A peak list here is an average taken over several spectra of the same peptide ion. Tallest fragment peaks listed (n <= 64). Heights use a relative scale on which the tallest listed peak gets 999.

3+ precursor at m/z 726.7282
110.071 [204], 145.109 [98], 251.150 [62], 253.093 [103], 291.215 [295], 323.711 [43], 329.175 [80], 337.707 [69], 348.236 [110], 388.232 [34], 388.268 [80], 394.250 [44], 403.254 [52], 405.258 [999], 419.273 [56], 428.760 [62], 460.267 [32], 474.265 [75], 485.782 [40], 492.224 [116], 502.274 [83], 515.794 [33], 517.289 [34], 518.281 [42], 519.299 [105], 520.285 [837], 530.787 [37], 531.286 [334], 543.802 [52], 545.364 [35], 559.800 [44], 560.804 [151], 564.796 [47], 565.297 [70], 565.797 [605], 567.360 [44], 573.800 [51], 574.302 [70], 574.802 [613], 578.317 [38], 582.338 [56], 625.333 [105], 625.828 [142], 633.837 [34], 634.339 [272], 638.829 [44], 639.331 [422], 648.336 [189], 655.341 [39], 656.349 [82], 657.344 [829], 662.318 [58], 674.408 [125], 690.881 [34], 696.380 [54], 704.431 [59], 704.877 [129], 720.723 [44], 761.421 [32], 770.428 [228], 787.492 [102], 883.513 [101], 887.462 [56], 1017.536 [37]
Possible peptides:
1. (itraq4)-K(itraq4)QEIC(cam)NSFLIHDGGK(itraq4) - almost certain
Formula: C87[13C]9H156N25[15N]3O27S | Matched intensity: 75% | Bond coverage: 13 of 14 | Stretches of unproven order: K1-Q2
Labelled peaks: {"imm H": 110.07, "whole tag": 145.11, "IH internal": 251.15, "HD internal": 253.09, "y1": 291.22, "y5(2+)": 329.18, "b3(2+)": 337.71, "y2": 348.24, "y3-17": 388.23, "b4(2+)": 394.25, "y3": 405.26, "b5(2+)": 474.27, "y4-18": 502.27, "y8(2+)": 515.79, "y4": 520.29, "b6(2+)": 531.29, "b2": 545.36, "b7-18(2+)": 565.80, "b7(2+)": 574.80, "y5-18": 639.33, "b8(2+)": 648.34, "y5": 657.34, "b3": 674.41, "b9(2+)": 704.88, "precursor-18(3+)": 720.72, "b10(2+)": 761.42, "y6": 770.43, "b4": 787.49, "y7": 883.51, "b12(2+)": 887.46}

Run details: Organism(s): Plasmodium falciparum. Fragmentation type: HCD.